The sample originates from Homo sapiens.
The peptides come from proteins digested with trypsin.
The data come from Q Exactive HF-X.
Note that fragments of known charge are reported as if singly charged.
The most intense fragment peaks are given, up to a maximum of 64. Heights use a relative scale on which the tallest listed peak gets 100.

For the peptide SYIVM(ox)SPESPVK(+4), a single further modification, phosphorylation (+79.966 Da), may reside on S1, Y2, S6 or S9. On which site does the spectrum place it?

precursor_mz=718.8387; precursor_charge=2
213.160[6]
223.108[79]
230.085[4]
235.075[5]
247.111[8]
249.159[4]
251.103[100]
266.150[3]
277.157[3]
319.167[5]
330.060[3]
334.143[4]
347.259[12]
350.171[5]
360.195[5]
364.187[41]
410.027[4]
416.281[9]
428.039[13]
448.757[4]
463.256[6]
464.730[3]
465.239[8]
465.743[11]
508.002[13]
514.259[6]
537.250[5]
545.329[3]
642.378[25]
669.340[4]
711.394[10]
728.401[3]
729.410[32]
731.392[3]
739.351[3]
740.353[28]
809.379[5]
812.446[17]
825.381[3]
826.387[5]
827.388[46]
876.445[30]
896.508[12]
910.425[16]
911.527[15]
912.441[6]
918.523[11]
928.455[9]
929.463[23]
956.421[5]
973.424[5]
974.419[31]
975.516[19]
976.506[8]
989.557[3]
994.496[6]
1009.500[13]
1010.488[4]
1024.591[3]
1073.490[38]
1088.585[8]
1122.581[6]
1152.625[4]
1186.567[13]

What is seen for y4 at 514.259 and y6 at 740.353 fits S9 and does not fit S6. b2 at 251.103, b3 at 364.187 and y7 at 827.388 will fit S9 but will not fit Y2. b2 at 251.103, b3 at 364.187 and y7 at 827.388 can be matched with the modification on S9, but not with it on S1. SYIVM(ox)SPES(ph)PVK(+4), modified at S9.

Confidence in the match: secure
Annotation: 213.160 -> int(IV), 223.108 -> a2, 235.075 -> int(M(ox)S), 247.111 -> int(VM(ox)), 249.159 -> int(YI-CO), 251.103 -> b2, 277.157 -> int(YI), 334.143 -> int(VM(ox)S), 347.259 -> y3, 360.195 -> int(IVM(ox)), 364.187 -> b3, 416.281 -> y4-H3PO4, 463.256 -> b4, 514.259 -> y4, 537.250 -> y9^2, 545.329 -> y5-H3PO4, 642.378 -> y6-H3PO4, 729.410 -> y7-H3PO4, 740.353 -> y6, 809.379 -> y7-H2O, 827.388 -> y7, 876.445 -> y8-H3PO4, 910.425 -> y8-CH4SO, 974.419 -> y8, 975.516 -> y9-H3PO4, 1073.490 -> y9, 1122.581 -> y10-CH4SO, 1186.567 -> y10